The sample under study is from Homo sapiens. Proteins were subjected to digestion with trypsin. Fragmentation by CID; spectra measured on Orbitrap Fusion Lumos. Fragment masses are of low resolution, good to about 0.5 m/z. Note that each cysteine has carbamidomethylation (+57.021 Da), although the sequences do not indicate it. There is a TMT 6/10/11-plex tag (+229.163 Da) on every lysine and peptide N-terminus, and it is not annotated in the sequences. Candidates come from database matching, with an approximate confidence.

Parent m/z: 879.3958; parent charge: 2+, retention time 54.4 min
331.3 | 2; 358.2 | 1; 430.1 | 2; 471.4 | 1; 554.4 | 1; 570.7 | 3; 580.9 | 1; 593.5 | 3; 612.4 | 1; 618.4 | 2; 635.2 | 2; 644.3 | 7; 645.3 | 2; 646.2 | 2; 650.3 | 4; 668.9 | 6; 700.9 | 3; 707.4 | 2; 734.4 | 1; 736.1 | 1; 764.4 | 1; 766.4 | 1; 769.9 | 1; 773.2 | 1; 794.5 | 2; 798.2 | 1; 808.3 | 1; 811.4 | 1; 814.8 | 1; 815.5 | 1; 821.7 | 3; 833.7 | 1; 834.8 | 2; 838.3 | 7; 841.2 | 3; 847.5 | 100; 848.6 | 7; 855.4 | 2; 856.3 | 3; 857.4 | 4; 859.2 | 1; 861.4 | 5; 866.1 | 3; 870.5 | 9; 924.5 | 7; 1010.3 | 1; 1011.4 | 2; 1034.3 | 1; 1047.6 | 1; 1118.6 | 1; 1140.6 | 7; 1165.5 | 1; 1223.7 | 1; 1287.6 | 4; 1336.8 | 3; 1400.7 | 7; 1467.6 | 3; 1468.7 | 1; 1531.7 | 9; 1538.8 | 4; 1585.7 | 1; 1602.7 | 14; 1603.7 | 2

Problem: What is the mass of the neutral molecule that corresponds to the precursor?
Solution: First m/z − 1.00728, then × 2: 1756.777 Da.

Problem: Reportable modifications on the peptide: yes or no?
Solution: Yes, this peptide carries oxidation on M10.

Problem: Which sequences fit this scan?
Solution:
1. TVYGGGCSEM(+15.99)LMAH (confident, 99%)

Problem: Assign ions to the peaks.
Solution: 358.2 y3, 593.5 b3, 618.4 y5, 650.3 b4, 707.4 b5, 870.5 p-H2O^2, 924.5 b7, 1011.4 b8, 1140.6 b9, 1287.6 b10, 1400.7 b11, 1531.7 b12, 1602.7 b13, 1603.7 b13 M+1

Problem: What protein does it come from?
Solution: T-complex protein 1 subunit beta (CCT2, P78371), residues 406 to 419.

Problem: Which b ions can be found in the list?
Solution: b3, b4, b5, b7, b8, b9, b10, b11, b12 and b13.